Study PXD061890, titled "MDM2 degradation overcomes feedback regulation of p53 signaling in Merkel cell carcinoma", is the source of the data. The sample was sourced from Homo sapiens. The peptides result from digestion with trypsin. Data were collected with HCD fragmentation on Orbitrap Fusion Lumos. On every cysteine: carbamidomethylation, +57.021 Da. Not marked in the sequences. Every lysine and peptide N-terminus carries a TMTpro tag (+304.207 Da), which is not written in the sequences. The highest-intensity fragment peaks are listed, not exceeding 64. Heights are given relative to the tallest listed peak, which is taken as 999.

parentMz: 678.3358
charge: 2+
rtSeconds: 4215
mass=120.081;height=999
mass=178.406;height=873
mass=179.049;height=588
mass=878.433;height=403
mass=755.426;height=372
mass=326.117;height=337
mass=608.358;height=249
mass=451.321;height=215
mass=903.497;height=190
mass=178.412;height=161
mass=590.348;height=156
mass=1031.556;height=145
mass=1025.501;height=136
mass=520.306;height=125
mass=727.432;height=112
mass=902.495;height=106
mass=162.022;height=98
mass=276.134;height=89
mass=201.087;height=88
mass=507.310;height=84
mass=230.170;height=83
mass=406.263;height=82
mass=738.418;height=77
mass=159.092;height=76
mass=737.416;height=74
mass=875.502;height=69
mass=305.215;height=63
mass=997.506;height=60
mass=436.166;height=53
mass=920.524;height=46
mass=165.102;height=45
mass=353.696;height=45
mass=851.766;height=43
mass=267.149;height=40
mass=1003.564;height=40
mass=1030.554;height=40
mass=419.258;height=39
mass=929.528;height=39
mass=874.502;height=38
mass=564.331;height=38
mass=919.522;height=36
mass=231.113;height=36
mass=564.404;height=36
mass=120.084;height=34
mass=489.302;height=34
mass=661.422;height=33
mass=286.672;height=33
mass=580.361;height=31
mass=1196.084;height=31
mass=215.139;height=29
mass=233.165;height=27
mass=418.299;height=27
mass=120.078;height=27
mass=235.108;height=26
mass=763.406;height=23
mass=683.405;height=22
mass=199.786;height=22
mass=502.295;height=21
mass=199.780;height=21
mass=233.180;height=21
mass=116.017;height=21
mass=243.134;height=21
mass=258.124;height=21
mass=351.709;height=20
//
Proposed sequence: TTTFFQFC - very strong
Mods: only the fixed ones
Calculated mass: 1354.6552 Da
Matched intensity: 48%
Bond coverage: 7 of 7
Organism: Homo sapiens
Observed mass: 1354.657 Da
Labelled peaks: y1 (179.049); y2 (326.117); b1 (406.263); b2 (507.310); b3 (608.358); b4 (755.426); b5 (902.495); b6 (1030.554); y3-H2O (436.166); b2-H2O (489.302); b3-H2O (590.348); b4-H2O (737.416); a3 (580.361); a4 (727.432); a5 (874.502); internal FQ (276.134); imm F (120.081); tag ion (305.215)